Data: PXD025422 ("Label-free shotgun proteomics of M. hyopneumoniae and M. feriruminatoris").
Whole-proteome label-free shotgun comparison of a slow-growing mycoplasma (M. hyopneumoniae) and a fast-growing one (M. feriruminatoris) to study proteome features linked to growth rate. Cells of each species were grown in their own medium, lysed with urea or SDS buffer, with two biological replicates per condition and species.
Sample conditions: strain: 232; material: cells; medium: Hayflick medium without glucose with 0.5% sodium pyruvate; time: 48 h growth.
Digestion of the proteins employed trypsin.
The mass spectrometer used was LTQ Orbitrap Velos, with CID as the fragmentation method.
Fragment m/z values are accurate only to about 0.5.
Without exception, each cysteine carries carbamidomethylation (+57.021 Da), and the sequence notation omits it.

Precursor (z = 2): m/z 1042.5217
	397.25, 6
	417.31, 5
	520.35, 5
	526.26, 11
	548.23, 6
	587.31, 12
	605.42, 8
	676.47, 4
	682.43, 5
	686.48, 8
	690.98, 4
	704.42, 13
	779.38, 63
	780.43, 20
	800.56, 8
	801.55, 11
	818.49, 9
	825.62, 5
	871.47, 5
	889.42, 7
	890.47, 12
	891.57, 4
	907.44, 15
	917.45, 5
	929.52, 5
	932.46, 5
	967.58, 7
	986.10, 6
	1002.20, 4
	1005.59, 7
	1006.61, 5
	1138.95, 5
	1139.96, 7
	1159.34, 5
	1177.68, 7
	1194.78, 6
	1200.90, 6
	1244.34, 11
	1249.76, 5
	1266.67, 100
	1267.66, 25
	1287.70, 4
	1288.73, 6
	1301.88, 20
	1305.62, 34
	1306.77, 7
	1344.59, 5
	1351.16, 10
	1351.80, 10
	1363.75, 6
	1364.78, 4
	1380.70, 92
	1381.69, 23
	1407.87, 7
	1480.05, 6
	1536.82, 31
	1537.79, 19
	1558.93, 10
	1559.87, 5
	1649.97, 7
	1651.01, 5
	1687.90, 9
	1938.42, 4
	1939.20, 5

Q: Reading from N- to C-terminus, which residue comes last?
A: The residue is lysine (K).

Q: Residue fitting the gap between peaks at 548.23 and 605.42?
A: The difference is 57.19, which corresponds to glycine (G), residue mass 57.02.

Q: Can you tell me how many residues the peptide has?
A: 19 amino acid residues.

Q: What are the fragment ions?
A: 397.25: y3 | 417.31: b4-H2O | 520.35: a5 | 526.26: y4 | 548.23: b5 | 587.31: b6-H2O | 605.42: b6 | 676.47: a7 | 682.43: y6 | 686.48: b7-H2O | 690.98: y12++ | 704.42: b7 | 779.38: y7 | 780.43: y7 iso1 | 800.56: b8-H2O | 801.55: b8-NH3 | 818.49: b8 | 825.62: y15++ | 889.42: y8-H2O | 890.47: y8-NH3 | 891.57: y8-NH3 iso1 | 907.44: y8 | 1005.59: y9-NH3 | 1006.61: y9-NH3 iso1 | 1177.68: b11 | 1249.76: y11-NH3 | 1266.67: y11 | 1267.66: y11 iso1 | 1287.70: b12-H2O | 1288.73: b12-NH3 | 1305.62: b12 | 1306.77: b12 iso1 | 1363.75: y12-NH3 | 1364.78: y12-NH3 iso1 | 1380.70: y12 | 1381.69: y12 iso1 | 1536.82: y14 | 1537.79: y14 iso1 | 1558.93: b15 | 1559.87: b15 iso1 | 1649.97: y15 | 1651.01: y15 iso1 | 1687.90: b16

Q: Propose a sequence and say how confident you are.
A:
* SAYLLGVNPFDQPGVESYK: confident

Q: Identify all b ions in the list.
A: b5, b6, b7, b8, b11, b12, b15 and b16.

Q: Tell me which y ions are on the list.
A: y3, y4, y6, y7, y8, y11, y12, y14 and y15.